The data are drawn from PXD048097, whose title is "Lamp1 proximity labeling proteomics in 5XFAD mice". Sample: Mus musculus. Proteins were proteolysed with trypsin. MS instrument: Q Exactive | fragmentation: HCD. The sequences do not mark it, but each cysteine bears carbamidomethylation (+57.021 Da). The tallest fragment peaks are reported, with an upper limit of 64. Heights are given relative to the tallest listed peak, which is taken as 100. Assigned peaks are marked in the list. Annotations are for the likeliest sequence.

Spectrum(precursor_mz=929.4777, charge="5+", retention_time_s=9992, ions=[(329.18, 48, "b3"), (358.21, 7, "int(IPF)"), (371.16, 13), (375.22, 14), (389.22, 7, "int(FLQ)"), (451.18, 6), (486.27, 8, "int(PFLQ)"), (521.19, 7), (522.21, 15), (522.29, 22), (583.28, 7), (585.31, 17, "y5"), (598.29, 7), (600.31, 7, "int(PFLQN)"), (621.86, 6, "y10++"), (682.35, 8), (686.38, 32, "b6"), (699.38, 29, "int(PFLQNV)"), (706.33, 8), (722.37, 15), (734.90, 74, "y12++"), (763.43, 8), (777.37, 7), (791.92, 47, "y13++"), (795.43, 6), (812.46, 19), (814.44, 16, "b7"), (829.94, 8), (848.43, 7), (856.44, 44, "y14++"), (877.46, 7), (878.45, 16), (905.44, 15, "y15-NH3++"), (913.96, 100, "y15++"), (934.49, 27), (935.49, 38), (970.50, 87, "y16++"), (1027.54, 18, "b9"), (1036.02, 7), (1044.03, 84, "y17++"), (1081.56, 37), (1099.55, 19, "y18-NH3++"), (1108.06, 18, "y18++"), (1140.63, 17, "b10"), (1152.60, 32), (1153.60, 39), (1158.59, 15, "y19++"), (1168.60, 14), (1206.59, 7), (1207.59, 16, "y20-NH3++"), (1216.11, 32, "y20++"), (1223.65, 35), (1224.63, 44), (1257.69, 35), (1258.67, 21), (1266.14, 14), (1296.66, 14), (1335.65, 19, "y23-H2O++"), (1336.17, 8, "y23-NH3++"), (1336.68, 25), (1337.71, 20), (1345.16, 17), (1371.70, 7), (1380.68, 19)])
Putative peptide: TNIPFLQNVLNNQQFLAGTVDTQFIDENPELFQLRPAQNR
Certainty: 90%
Modifications: none
Elemental formula: C207H320N58O64
Monoisotopic mass: 4642.3568 Da
Share of listed intensity explained: 55%
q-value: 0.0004
Precursor neutral mass: 4642.352 Da
Order taken from the database: T1-I3, P4-L6, N8-V9, N11-V20, P29-E30, L31-R35, P36-R40